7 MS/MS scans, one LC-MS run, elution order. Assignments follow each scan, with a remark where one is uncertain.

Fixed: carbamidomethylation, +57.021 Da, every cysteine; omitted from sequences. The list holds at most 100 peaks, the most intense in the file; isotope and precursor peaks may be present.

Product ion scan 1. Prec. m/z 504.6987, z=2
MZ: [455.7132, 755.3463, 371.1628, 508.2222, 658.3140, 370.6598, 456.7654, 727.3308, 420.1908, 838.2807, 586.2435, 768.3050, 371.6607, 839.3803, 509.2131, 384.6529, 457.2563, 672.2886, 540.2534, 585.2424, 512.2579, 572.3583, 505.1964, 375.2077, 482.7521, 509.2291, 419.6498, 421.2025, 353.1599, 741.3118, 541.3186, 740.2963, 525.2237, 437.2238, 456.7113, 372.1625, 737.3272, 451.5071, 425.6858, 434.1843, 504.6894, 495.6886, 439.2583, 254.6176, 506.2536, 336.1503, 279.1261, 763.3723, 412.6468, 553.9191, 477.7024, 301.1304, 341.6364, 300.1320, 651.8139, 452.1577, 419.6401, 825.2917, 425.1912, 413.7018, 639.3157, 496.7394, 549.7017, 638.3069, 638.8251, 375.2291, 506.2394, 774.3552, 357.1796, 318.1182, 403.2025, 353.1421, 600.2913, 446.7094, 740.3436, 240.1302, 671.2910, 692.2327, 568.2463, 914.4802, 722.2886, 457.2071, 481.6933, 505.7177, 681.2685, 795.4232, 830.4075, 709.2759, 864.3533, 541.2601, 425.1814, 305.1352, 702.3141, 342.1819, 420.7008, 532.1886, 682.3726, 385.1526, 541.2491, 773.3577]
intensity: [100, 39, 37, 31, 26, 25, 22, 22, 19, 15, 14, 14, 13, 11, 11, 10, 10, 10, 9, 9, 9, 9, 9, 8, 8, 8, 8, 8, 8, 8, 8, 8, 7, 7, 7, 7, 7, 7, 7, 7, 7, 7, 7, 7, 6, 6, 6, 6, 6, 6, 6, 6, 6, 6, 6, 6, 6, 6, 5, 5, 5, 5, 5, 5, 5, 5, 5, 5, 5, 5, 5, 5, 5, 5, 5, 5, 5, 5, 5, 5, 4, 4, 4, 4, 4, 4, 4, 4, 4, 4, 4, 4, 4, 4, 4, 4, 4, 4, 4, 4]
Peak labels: y3 300.1320; y4 371.1628; y5 508.2222; y5++ 254.6176; y6 671.2910; y6++ 336.1503; y7 838.2807; y7++ 419.6498; b6 709.2759; y4-H2O 353.1599; y7-H3PO4 740.2963; y7-H3PO4++ 370.6598; y8-H3PO4 839.3803; y8-H3PO4++ 420.1908; b3-H3PO4 240.1302; b4-H3PO4 403.2025; b5-H3PO4 540.2534; b8-H3PO4 755.3463; precursor-H3PO4++ 455.7132; precursor-H2O++ 495.6886; YH internal 301.1304; y4 iso1 372.1625; y5 iso1 509.2291; b5-H3PO4 iso1 541.2601
Ranking:
  AVS(+79.97)YHASGH - 0.99
Theoretical neutral mass: 1007.3862 Da | Backbone bonds with an ion: 5 of 8 | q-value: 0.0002 | Stretches of unproven order: A1-V2, S7-H9

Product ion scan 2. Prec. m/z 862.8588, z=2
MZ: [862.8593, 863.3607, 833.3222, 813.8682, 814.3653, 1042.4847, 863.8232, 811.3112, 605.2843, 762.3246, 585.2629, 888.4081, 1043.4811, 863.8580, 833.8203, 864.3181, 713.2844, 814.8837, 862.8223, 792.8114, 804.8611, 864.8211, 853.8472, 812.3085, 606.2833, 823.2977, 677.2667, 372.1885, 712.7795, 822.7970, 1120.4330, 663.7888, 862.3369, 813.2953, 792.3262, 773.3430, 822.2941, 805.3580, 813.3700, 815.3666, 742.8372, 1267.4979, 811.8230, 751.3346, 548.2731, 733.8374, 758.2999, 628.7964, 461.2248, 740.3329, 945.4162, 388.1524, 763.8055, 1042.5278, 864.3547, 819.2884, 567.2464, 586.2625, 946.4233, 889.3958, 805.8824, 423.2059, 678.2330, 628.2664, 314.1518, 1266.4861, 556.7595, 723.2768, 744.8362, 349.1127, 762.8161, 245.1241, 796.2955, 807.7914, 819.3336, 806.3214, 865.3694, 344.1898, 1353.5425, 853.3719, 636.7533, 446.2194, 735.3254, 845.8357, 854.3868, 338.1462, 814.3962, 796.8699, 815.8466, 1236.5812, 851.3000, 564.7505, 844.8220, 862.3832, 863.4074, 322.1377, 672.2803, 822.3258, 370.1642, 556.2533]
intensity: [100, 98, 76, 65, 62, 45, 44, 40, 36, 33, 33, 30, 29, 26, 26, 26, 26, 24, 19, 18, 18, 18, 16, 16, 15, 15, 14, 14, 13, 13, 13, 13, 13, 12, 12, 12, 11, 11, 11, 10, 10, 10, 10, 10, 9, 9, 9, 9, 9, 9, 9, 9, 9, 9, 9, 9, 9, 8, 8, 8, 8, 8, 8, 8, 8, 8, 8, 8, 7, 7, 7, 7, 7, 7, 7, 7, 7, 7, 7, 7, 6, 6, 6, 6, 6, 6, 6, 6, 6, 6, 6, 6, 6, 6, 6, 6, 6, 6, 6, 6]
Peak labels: y6 548.2731; y7 605.2843; y10 888.4081; y11 945.4162; y12 1042.4847; y14 1266.4861; y15 1353.5425; y15++ 677.2667; y16++ 712.7795; b5 372.1885; b13 1120.4330; y9-H2O 773.3430; y13-H3PO4++ 556.2533; y16-H3PO4++ 663.7888; y18-H3PO4++ 742.8372; b8-H3PO4 585.2629; b10-H2O 819.2884; precursor-H3PO4++ 813.8682; precursor-H2O++ 853.8472; precursor++ 862.8593; y13-H3PO4++ iso1 556.7595; b8-H3PO4 iso1 586.2625; y7 iso1 606.2833; precursor-H3PO4++ iso1 814.3653; precursor++ iso1 863.3607; precursor++ iso2 863.8580; precursor++ iso3 864.3547; y11 iso1 946.4233; y12 iso1 1043.4811; y14 iso1 1267.4979
Ranking:
  AASAASGS(+79.97)PGPGEGSAGGEK - 0.80
  AASAAS(+79.97)GSPGPGEGSAGGEK - 0.20

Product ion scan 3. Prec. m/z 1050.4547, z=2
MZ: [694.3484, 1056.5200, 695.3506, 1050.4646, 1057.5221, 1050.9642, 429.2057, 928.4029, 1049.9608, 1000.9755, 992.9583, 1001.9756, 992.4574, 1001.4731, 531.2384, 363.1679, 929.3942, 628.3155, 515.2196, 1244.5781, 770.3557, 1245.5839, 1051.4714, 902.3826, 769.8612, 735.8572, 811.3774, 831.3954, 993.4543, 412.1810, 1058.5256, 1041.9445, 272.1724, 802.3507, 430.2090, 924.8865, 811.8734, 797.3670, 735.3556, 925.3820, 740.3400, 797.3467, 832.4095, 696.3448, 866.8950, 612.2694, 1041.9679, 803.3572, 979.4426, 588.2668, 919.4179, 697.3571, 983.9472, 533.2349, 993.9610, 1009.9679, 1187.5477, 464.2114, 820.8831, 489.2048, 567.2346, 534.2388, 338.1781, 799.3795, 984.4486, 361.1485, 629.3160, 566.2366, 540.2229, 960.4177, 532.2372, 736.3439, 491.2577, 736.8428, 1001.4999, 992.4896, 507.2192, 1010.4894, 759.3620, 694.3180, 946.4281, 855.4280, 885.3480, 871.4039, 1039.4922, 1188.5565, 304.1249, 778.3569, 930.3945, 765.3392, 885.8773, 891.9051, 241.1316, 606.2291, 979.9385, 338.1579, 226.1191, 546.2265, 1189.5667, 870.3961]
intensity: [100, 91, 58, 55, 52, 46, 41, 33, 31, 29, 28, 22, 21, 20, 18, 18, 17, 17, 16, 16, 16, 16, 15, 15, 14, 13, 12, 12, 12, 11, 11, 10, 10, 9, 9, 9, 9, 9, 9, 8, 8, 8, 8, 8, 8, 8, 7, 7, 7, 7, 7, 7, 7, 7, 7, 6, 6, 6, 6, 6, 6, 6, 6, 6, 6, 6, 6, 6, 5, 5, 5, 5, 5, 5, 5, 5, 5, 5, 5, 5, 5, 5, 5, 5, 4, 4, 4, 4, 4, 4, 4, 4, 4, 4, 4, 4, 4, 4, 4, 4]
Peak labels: y4 429.2057; y7 694.3484; y8 831.3954; y10 1056.5200; y11 1187.5477; y12 1244.5781; y14++ 735.3556; b3 363.1679; b4 464.2114; y4-NH3 412.1810; y10-NH3 1039.4922; y15-H3PO4++ 769.8612; y17-NH3++ 924.8865; y18-NH3++ 960.4177; b5-H3PO4 533.2349; precursor-NH3++ 1041.9445; PPAPQ internal 491.2577; PQHPPA internal 628.3155; y4 iso1 430.2090; PQHPPA internal iso1 629.3160; y7 iso1 695.3506; y14++ iso1 735.8572; y17-NH3++ iso1 925.3820; y10 iso1 1057.5221; y10 iso2 1058.5256; y11 iso1 1188.5565; y11 iso2 1189.5667; y12 iso1 1245.5839
Ranking:
  YAQTS(+79.97)PQGMPQHPPAPQGQ - 0.99
Theoretical neutral mass: 2098.8932 Da | Backbone bonds with an ion: 9 of 18 | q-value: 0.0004 | Stretches of unproven order: Y1-Q3, P6-Q7, P10-Q11, P13-A15, P16-Q19

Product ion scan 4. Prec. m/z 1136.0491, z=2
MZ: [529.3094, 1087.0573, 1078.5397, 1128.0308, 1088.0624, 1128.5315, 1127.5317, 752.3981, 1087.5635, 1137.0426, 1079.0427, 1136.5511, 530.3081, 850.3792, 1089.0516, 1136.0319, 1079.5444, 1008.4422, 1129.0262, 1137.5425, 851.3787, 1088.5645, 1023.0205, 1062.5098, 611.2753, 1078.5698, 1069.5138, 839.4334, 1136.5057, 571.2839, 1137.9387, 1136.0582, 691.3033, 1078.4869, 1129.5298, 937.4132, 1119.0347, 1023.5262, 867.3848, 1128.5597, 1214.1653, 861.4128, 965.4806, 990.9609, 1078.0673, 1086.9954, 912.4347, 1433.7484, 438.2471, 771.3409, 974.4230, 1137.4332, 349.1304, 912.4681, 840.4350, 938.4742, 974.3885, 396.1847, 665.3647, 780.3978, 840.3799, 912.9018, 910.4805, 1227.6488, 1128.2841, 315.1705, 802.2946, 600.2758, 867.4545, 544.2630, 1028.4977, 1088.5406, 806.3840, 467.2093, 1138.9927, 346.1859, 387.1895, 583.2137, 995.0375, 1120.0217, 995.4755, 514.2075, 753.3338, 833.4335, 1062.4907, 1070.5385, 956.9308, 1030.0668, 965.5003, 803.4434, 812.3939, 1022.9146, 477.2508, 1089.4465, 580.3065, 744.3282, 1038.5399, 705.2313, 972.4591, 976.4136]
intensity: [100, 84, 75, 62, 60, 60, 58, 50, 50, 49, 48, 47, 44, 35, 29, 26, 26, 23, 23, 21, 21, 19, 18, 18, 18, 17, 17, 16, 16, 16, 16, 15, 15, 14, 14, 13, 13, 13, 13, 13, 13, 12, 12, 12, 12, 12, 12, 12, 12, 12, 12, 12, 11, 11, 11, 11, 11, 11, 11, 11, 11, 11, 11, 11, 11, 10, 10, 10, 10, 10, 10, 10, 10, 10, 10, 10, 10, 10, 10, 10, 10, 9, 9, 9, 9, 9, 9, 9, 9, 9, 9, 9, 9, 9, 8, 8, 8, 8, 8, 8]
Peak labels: y5 529.3094; y7 753.3338; y8 850.3792; y9 937.4132; y10 1008.4422; b6 571.2839; b10 965.4806; y8-H3PO4 752.3981; y9-H3PO4 839.4334; y10-H3PO4 910.4805; b4-NH3 396.1847; b7-NH3 611.2753; b11-NH3 1062.4907; precursor-H3PO4++ 1087.0573; precursor-NH3++ 1127.5317; y5 iso1 530.3081; y9-H3PO4 iso1 840.4350; y8 iso1 851.3787; precursor-H3PO4++ iso1 1087.5635; precursor-H3PO4++ iso2 1088.0624; precursor-H3PO4++ iso3 1088.5645; precursor-NH3++ iso1 1128.0308; precursor-NH3++ iso2 1128.5315; precursor-NH3++ iso3 1129.0262
Ranking:
  QGNLASGLHSNAIASPGS(+79.97)PSLGR - 0.90
Theoretical neutral mass: 2270.0805 Da | Backbone bonds with an ion: 7 of 22 | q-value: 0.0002 | Stretches of unproven order: Q1-S6, G7-S10, N11-I13, G17-S18, P19-R23

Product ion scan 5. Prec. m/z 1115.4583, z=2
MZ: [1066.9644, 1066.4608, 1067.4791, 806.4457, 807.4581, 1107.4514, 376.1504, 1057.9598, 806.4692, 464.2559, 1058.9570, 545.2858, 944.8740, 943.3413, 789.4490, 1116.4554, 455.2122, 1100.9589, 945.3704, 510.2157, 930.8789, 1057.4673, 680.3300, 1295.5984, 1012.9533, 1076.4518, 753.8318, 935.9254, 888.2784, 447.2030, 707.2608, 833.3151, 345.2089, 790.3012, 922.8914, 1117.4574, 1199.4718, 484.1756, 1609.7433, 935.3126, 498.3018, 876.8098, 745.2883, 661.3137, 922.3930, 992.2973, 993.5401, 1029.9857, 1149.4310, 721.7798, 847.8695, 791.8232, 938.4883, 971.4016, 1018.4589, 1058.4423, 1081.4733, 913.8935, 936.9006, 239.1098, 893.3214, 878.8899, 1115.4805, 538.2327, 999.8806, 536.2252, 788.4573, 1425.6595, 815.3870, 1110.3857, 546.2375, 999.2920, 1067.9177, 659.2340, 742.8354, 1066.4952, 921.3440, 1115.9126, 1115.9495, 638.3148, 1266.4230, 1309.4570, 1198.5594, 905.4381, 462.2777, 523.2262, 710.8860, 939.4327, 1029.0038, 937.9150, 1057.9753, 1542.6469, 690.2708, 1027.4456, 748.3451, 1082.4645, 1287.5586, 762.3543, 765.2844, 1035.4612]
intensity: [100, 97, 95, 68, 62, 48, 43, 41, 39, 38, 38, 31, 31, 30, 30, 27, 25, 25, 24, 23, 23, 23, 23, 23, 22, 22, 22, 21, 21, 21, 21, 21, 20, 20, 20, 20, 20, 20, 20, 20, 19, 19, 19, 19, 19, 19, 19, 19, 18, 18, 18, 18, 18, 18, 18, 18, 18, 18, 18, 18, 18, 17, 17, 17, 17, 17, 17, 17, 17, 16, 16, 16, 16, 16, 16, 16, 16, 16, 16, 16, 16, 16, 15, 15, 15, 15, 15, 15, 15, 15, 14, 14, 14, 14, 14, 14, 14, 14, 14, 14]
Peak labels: y3 345.2089; y7 806.4457; y12 1425.6595; b3 376.1504; b4 523.2262; b15++ 943.3413; y4-H2O 464.2559; y14-H3PO4 1609.7433; y15-H3PO4++ 878.8899; b6-H3PO4 707.2608; b7-H2O 888.2784; b16-H3PO4++ 944.8740; precursor-H3PO4++ 1066.4608; b16-H3PO4++ iso1 945.3704; precursor-H3PO4++ iso1 1066.9644
Ranking:
  PYDFS(+79.97)DTEEEMPQVHTPK - 0.25

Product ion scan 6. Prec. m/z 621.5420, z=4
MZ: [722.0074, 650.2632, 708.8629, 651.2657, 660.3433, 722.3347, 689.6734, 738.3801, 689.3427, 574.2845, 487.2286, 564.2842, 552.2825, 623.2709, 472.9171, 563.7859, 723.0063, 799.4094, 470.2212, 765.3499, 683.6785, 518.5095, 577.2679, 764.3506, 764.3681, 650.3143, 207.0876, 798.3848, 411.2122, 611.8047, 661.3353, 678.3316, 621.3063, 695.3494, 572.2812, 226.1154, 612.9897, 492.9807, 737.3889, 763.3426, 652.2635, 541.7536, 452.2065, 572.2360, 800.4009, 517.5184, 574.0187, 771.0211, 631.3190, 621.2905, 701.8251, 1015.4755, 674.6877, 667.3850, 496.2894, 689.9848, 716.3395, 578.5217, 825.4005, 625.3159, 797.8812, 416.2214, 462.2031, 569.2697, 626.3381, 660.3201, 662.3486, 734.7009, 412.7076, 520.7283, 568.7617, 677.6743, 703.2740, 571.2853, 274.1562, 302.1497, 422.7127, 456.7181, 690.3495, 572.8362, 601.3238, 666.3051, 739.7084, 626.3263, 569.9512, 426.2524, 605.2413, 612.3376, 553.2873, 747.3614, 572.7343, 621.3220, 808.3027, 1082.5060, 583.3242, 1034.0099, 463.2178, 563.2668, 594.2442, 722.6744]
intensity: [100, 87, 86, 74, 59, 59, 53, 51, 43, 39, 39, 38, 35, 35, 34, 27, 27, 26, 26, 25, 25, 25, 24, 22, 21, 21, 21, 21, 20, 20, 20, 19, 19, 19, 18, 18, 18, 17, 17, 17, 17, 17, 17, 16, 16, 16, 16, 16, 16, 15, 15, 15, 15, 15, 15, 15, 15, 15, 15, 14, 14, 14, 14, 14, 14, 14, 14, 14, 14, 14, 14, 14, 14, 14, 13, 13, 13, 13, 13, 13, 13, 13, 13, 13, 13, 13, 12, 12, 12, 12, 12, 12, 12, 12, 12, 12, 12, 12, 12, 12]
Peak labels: none
Ranking: unassigned

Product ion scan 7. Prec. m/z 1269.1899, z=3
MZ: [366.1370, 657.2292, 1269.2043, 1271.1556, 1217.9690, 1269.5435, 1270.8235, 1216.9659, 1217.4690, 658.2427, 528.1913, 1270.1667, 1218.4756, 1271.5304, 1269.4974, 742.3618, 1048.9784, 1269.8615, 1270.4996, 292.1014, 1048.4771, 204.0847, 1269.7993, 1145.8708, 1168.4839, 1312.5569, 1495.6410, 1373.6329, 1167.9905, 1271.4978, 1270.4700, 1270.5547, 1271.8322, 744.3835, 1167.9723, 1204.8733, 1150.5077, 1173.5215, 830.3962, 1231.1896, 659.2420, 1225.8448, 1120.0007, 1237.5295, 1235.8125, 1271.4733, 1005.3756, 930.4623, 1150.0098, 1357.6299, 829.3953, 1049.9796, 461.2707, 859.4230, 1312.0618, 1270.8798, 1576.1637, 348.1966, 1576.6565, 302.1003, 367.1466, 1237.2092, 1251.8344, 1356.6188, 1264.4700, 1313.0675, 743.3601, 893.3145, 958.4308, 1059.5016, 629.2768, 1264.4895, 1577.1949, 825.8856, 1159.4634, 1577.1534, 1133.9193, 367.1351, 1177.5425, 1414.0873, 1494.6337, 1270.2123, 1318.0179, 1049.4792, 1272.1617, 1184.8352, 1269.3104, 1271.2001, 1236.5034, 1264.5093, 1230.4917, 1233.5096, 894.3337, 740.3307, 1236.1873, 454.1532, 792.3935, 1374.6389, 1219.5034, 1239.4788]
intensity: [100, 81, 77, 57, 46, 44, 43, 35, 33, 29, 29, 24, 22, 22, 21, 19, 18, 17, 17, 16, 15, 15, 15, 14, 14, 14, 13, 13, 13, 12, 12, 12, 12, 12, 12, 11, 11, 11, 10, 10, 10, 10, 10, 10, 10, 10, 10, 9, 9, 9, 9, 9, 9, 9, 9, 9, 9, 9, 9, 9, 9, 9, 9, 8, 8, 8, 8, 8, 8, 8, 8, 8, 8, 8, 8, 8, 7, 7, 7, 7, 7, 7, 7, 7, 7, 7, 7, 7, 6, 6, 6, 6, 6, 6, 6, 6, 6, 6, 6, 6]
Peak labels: y5 461.2707; y8 744.3835; y9 859.4230; y10 930.4623; y11 1059.5016; y23++ 1216.9659; b5 629.2768; b6 742.3618; b7 829.3953; b8 958.4308; b10 1173.5215; b12 1373.6329; y22-H2O++ 1159.4634; y23-H3PO4++ 1167.9905; y24-H2O++ 1264.5093; b12-NH3 1356.6188; b6 iso1 743.3601; y23-H3PO4++ iso1 1168.4839; y23++ iso1 1217.4690; y23++ iso2 1217.9690; y23++ iso3 1218.4756; b12-NH3 iso1 1357.6299; b12 iso1 1374.6389
Ranking:
  IEEQELSENTSLPAEEANGS(+79.97)LS(+79.97)EEEAN(+0.98)GPELGSGK - 0.85
  IEEQELSENTSLPAEEAN(+0.98)GS(+79.97)LS(+79.97)EEEANGPELGSGK - 0.05
Theoretical neutral mass: 3804.5664 Da | Backbone bonds with an ion: 11 of 34 | Stretches of unproven order: I1-E5, N9-T10, S11-L12, P13-E24, G28-E30, L31-K35

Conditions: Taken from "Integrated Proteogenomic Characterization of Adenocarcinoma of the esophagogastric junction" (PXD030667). The sample was sourced from Homo sapiens. Proteolytic enzyme: trypsin. MS instrument: autoflex.